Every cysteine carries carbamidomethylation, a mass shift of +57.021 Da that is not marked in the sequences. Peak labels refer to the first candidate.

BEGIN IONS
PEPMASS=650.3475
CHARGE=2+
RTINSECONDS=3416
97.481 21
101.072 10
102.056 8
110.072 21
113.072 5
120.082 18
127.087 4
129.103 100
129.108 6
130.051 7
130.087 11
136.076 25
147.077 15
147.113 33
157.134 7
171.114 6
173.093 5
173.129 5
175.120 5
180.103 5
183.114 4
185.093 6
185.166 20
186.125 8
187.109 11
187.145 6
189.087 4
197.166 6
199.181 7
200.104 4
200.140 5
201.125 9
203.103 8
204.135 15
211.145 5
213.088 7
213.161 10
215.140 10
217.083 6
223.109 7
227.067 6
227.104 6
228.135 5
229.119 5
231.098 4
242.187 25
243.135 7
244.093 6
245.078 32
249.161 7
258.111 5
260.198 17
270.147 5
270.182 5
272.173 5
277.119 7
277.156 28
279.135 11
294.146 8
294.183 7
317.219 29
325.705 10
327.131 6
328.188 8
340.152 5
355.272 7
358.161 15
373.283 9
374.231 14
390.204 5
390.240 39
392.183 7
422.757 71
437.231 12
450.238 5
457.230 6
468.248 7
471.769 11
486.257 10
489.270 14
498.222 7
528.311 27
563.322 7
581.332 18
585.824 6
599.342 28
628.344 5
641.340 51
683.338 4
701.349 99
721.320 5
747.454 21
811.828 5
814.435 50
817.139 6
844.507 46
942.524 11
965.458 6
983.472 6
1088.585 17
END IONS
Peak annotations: 102.056: a(1), 129.103: y(1)-18, 130.087: y(1)-17, 147.113: y(1), 186.125: y(2)-18, 187.109: y(2)-17, 204.135: y(2), 217.083: a(2), 227.067: b(2)-18, 245.078: b(2), 317.219: y(3), 340.152: b(3)-18, 355.272: internal LKI, 358.161: b(3), 468.248: b(4)-18, 471.769: y(9)^2+, 486.257: b(4), 489.270: y(5), 498.222: internal PDGDL, 528.311: y(10)^2+, 581.332: b(5)-18, 585.824: y(11)^2+, 599.342: b(5), 641.340: parent-18^2+, 683.338: y(7)-18, 701.349: y(7), 814.435: y(8), 942.524: y(9), 965.458: b(9)-18, 983.472: b(9)
Candidates, best first:
1. EDLKIPDGDLGK [0.99]
Modifications: none
Monoisotopic mass: 1298.6718 Da
Intensity explained: 46%
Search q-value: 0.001
Precursor neutral mass: 1298.680 Da
Order taken from the database: P6-D7, G8-D9

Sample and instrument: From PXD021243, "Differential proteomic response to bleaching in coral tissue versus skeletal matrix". Sample details: organism: Montipora capitata; material: skeletal matrix; treatment: non-bleached. Protease for the digest: trypsin. Acquired on Q Exactive with HCD.